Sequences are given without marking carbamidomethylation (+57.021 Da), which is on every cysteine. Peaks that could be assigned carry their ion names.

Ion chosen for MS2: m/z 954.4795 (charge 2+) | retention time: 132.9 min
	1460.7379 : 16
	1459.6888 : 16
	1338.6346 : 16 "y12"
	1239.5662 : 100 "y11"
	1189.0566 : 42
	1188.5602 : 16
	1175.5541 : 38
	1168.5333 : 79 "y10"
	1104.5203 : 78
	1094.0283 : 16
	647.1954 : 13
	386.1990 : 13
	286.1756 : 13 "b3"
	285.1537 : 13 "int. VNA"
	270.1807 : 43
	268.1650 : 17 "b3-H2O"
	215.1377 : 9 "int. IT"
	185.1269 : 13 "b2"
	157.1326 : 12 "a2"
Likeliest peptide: AITVNAVAPGFIDTDM[Oxidation]TR (prob. 90%)
Mods: oxidation on M16
Formula: C82H134N22O28S
Calculated monoisotopic mass: 1906.9459 Da
Share of listed intensity explained: 48%
Cleavages seen: 5 of 17
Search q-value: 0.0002
Source protein: 3-oxoacyl-[acyl-carrier-protein] reductase FabG (fabG, O54438)
Protein positions: 176-193
Organism: Pseudomonas aeruginosa
Observed mass: 1906.944 Da
Order not fixed by the main ion series: A1-I2, V4-A6, P9-R18

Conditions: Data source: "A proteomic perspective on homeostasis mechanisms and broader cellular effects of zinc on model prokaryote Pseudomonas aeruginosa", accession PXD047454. Sample organism: Pseudomonas aeruginosa PAO1. Cell pellets lysed in HEPES/SDS, benzonase, DTT/iodoacetamide, magnetic bead (SP3-like) clean-up, trypsin digestion; C18 nanoLC 240-min gradient on Q Exactive, DDA top10 and DIA 24 m/z windows. Experimental condition: material: cells; medium: M9 minimal medium; time: 16 h (mid-log phase). For digestion, trypsin was used. Instrument for these spectra: Q Exactive.